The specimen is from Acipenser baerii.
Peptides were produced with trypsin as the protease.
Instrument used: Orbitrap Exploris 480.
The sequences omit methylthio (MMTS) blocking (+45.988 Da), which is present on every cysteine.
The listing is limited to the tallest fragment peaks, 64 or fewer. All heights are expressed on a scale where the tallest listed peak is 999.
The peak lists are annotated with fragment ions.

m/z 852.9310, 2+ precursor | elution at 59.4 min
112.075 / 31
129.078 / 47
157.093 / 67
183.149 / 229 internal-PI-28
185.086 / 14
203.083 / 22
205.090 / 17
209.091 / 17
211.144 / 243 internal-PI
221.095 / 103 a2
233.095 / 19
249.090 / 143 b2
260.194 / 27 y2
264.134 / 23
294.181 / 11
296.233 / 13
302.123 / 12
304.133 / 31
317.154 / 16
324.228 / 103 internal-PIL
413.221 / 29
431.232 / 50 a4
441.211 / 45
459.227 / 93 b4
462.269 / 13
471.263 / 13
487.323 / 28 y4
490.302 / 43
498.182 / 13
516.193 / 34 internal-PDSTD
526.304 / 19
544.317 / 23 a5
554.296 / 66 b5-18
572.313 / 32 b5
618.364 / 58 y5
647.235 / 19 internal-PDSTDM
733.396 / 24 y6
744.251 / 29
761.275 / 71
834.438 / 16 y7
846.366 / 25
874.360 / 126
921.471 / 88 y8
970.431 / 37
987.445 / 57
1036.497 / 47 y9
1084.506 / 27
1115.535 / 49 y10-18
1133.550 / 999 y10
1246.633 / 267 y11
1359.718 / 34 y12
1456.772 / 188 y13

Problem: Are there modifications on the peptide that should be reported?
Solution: Yes. Mods: oxidation on M1.

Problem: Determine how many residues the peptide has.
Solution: Number of residues: 15.

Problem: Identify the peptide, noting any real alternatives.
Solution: {"M[+15.9949]TPILPDSTDMNILK": "very high"}